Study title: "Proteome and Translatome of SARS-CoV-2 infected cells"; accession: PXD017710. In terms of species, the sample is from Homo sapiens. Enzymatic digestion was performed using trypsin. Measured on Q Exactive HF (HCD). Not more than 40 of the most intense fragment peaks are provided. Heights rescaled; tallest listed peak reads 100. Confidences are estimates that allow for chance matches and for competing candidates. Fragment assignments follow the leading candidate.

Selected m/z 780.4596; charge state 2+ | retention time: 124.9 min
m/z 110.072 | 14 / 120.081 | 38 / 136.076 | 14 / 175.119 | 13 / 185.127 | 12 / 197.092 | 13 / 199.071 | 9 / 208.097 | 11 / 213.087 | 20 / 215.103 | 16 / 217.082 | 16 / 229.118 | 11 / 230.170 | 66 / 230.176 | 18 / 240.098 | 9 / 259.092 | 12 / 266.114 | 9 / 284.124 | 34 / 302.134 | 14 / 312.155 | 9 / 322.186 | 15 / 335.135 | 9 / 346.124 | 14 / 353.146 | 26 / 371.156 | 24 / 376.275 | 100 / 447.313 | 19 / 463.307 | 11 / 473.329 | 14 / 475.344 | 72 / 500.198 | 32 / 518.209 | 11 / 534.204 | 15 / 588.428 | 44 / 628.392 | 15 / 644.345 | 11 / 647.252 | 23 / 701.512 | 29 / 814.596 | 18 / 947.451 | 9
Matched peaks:
376.275	y1
475.344	y2
588.428	y3
701.512	y4
814.596	y5
215.103	b2
302.134	b3
518.209	b5
647.252	b6
197.092	b2-H2O
284.124	b3-H2O
371.156	b4-H2O
500.198	b5-H2O
199.071	internal SE-H2O
217.082	internal SE
229.118	internal EV
259.092	internal EE
346.124	internal SEE
230.170	intact tag
Best hit: (+42.01)-ATSSEEVLLIVK(+229.16), probability 0.99
Mods: acetylation on the N-terminus and a TMT 6/10/11-plex tag on K12 | Precursor error: +1.6 ppm | Matched intensity: 64% | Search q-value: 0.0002 | Neutral mass: 1558.905 Da | Order taken from the database: A1-T2, S4-E5